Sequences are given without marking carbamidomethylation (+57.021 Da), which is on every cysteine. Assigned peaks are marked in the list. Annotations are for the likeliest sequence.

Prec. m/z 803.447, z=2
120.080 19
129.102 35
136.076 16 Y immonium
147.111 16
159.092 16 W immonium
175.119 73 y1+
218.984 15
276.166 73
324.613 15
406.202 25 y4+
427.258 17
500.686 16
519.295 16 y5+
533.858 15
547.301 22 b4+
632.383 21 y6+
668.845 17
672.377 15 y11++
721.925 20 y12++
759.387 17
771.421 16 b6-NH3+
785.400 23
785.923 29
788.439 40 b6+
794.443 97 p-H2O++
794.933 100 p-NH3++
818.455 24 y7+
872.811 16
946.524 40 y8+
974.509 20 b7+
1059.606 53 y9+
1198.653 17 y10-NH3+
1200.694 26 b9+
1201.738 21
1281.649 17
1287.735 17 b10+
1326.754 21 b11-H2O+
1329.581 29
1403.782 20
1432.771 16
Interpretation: YVQRLQWLLSGSR [almost certain]
Modifications: none
Elemental formula: C73H116N22O19
Measured neutral mass: 1604.879 Da

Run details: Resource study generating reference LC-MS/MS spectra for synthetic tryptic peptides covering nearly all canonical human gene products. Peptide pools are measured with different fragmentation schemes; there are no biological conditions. Experimental condition: run type: standard. MS/MS fragmentation: HCD. These are synthetic peptides, not a digest.